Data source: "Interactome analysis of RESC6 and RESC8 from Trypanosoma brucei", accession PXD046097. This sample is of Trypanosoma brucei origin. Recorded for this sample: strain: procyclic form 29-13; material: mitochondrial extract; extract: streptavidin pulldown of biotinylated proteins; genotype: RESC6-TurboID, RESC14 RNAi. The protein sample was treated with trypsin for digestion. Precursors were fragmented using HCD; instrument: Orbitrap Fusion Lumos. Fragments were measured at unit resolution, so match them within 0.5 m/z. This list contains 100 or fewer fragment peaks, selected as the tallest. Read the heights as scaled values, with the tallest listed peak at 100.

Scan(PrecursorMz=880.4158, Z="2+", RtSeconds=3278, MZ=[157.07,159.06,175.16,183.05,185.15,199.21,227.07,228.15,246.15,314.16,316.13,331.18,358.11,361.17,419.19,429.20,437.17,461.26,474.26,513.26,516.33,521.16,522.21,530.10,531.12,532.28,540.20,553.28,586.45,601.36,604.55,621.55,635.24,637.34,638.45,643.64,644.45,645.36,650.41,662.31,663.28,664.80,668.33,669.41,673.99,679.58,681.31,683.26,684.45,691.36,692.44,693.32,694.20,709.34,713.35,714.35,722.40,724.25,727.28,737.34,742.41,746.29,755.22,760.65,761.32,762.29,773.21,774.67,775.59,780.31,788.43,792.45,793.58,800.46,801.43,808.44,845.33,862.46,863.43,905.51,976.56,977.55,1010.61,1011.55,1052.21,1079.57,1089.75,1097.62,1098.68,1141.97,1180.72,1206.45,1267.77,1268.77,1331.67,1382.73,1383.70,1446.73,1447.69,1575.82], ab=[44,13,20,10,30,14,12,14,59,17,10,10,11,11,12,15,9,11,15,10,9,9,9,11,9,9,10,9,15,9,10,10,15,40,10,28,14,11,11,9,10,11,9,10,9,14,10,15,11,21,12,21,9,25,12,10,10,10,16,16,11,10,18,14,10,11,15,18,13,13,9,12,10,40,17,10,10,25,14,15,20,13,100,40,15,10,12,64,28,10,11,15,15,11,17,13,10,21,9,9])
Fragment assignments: {"a2 or y1-H2O": 157.07, "y1": 175.16, "b2": 185.15, "y2-H2O": 228.15, "y2": 246.15, "b3": 314.16, "y3": 361.17, "b4": 429.20, "y4": 474.26, "b5": 516.33, "a6": 635.24, "y5": 637.34, "y5 isotope": 638.45, "b6": 663.28, "y13++": 788.43, "y6": 800.46, "y6 isotope": 801.43, "y8": 1010.61, "y8 isotope": 1011.55, "y9-H2O": 1079.57, "y9": 1097.62, "y9 isotope": 1098.68, "y11": 1331.67, "y12": 1446.73, "y12 isotope": 1447.69, "y13": 1575.82}
Peptide matches: {"ALEDSM[Oxidation]SPIYYLDAR": 0.99}
Precursor mass error: +2.0 ppm; Intensity explained: 42%; Protein match: Uncharacterized protein (Tb10.6k15.1120, Q38A46); Protein positions: 374-388; Taxon: Trypanosoma brucei; Measured neutral mass: 1758.817 Da; Order not shown by the fragments: A1-L2, P8-I9